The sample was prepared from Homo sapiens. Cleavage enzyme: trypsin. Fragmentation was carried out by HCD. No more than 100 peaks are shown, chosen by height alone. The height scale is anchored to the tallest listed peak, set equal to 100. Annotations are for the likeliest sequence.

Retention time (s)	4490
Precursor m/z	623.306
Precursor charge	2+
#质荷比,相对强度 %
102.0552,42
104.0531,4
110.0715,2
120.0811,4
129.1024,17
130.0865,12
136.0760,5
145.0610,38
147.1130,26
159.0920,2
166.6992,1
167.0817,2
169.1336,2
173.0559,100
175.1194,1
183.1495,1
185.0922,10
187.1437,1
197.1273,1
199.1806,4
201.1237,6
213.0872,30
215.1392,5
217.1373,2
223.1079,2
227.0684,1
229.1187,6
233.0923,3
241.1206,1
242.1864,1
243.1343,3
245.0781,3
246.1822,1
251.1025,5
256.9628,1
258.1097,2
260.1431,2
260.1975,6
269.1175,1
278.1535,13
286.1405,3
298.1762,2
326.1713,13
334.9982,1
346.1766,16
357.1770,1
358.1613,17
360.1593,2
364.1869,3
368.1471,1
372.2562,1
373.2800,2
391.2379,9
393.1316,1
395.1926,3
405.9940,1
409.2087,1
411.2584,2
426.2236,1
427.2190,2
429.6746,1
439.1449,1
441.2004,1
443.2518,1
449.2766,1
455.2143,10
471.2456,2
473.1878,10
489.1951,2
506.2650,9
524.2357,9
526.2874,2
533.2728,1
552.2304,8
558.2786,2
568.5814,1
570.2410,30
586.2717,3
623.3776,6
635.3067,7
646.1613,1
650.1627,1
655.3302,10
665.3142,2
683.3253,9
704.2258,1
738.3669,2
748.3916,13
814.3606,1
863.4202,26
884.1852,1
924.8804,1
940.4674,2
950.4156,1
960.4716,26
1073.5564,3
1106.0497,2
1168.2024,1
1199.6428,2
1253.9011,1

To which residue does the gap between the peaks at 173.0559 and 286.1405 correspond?
Gap: 113.0846 | Match: leucine or isoleucine (L/I) | Residue mass: 113.0841

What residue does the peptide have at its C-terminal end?
The residue is lysine (K).

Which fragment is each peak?
102.0552 immonium E
104.0531 immonium M
129.1024 y1-H2O
130.0865 y1-NH3
145.0610 a1
147.1130 y1
173.0559 b1
185.0922 int(PD-CO)
201.1237 int(DL-CO)
213.0872 int(PD)
215.1392 int(LE-CO)
227.0684 int(ED-H2O)
229.1187 int(DL)
243.1343 int(LE)
245.0781 int(ED)
260.1431 y2-H2O
278.1535 y2
286.1405 b2
326.1713 int(LPD)
358.1613 int(DLE)
360.1593 int(DLM)
391.2379 y3
455.2143 int(PDLE)
471.2456 int(LEDL)
473.1878 int(DLED)
506.2650 y4
570.2410 int(PDLED)
635.3067 y5
683.3253 int(PDLEDL)
748.3916 y6
863.4202 y7
960.4716 y8
1073.5564 y9

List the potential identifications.
(+43.01)-ELPDLEDLMK
Probability: 0.99
Could also be: none in contention